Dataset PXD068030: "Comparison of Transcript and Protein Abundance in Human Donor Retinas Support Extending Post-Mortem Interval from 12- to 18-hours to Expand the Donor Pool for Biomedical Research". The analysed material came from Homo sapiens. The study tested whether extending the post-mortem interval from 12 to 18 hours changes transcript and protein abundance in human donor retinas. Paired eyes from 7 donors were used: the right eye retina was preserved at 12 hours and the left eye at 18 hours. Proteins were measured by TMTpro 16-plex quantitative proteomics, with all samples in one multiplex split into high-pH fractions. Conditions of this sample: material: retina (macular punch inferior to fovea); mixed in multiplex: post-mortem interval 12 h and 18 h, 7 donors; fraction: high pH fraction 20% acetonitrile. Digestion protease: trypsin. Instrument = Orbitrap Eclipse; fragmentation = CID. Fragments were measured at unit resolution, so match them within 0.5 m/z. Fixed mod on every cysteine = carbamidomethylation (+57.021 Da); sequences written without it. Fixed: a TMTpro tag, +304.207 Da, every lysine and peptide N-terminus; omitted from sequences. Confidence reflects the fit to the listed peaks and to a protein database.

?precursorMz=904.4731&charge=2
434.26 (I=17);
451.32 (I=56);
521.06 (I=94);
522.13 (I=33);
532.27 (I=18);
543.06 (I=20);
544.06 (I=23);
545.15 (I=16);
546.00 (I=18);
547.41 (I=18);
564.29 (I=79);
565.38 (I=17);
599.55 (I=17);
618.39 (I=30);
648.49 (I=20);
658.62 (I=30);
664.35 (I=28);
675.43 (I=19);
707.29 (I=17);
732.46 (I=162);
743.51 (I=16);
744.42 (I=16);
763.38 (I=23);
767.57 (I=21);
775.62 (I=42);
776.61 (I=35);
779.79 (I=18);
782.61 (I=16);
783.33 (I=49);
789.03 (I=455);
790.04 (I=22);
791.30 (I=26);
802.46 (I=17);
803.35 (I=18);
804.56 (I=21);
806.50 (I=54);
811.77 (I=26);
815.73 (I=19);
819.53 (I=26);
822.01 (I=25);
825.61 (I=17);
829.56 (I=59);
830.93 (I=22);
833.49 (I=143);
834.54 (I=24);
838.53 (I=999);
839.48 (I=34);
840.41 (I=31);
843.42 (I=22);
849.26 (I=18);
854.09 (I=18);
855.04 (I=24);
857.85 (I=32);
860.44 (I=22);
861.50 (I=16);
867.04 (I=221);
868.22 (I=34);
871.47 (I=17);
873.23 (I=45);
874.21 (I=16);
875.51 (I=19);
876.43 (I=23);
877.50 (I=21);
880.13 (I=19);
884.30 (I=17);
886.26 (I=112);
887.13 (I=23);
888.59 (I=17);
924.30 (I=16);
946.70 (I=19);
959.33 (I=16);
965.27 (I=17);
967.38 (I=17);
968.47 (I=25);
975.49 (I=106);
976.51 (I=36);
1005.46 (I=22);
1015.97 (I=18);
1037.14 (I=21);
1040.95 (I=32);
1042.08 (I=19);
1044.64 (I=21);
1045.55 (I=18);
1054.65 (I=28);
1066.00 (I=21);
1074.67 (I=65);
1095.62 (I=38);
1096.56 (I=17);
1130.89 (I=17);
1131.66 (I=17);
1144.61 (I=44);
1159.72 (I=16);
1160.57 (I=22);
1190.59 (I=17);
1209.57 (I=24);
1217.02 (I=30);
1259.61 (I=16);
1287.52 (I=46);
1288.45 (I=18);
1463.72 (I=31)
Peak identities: 664.35 is y7, 763.38 is y8 +V, 975.49 is y10 +PD, 618.39 is b3 +ELA, 833.49 is b5 +SQ, 1144.61 is b8 +PDV, 1463.72 is b11 +DGF, 860.44 is y9-H2O, 834.54 is b5 isotope, 976.51 is y10 isotope
Best match: ELASQPDVDGFLVGG
Estimated probability: 90%
Molecular formula: C74[13C]7H127N17[15N]2O27
Precursor error: -0.4 ppm
Source protein: Triosephosphate isomerase (TPI1, P60174)
Position in protein: 220-234
Measured neutral mass: 1806.932 Da
Order not fixed by the main ion series: E1-A3, S4-Q5, P6-D7, D9-F11, L12-G15